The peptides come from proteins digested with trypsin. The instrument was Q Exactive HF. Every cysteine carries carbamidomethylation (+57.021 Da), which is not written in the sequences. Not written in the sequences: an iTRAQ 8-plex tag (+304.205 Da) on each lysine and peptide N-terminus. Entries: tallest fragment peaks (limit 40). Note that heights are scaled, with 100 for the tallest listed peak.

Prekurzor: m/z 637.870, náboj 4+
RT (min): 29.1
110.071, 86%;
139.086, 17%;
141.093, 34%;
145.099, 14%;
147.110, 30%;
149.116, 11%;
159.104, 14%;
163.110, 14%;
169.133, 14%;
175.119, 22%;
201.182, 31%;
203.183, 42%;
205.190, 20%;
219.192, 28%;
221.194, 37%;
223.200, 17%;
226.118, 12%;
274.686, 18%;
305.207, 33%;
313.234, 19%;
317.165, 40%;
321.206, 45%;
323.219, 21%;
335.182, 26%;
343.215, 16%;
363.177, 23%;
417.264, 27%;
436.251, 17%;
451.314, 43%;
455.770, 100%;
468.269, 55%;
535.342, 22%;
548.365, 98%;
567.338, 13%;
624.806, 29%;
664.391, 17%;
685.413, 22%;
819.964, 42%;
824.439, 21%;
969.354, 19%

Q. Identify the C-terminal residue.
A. K, lysine.

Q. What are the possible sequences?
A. YVAADIKPGDPGAHPK
Confidence: near certain, 99%

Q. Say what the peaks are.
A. y1 +K (451.314), y2 +P (548.365), y2++ (274.686), y3++ +H (343.215), y6++ +PGA (455.770), b1 +Y (468.269), b2 +V (567.338), b5 +AAD (824.439), b7++ +IK (685.413), b10++ +PGD (819.964), int(PGA) (226.118), imm(H) (110.071), intact tag (305.207)

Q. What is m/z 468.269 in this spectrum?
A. The ion b1 gives the peak at m/z 468.269; it corresponds to the first residue (Y), charge 1+.